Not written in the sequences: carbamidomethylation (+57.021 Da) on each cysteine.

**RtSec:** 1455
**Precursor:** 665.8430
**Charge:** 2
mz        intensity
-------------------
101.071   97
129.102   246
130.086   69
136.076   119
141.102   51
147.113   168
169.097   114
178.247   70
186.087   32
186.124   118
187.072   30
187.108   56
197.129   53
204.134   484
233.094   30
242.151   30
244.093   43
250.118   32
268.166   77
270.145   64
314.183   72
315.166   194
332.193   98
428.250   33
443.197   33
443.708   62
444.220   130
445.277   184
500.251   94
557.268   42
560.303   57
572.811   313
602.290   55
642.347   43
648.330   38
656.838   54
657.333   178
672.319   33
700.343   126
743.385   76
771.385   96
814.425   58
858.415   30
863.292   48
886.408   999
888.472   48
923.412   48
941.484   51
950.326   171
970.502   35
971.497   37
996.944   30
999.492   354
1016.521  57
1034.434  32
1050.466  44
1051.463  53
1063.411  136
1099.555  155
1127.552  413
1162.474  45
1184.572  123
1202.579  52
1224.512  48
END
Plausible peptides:
* GETRPMVDLQGK: 99%
Theoretical neutral mass: 1329.6711 Da; Bond coverage: 8 of 11; Protein's organism: Prevotella intermedia
Fragment ions: 101.071 [Q immonium]; 129.102 [y1-H2O]; 130.086 [y1-NH3]; 147.113 [y1]; 186.087 [int QG]; 186.124 [y2-H2O]; 187.072 [b2]; 187.108 [y2-NH3]; 204.134 [y2]; 242.151 [int LQ]; 314.183 [y3-H2O]; 315.166 [y3-NH3]; 332.193 [y3]; 428.250 [y4-NH3]; 443.197 [int PMVD]; 443.708 [b8++]; 444.220 [b4]; 445.277 [y4]; 500.251 [b9++]; 560.303 [y5]; 572.811 [y10++]; 642.347 [y6-NH3]; 656.838 [prec-H2O++]; 657.333 [prec-NH3++]; 672.319 [b6]; 743.385 [a7]; 771.385 [b7]; 858.415 [a8]; 886.408 [b8]; 971.497 [a9]; 999.492 [b9]; 1099.555 [a10]; 1127.552 [b10]; 1184.572 [b11]

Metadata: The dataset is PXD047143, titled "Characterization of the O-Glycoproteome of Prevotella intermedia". The biological material was derived from Prevotella intermedia ATCC 25611 = DSM 20706. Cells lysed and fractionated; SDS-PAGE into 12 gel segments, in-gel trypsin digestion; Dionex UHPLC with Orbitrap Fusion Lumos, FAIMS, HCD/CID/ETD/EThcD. Enzymatic digestion was performed using trypsin. Instrument: Orbitrap Fusion Lumos.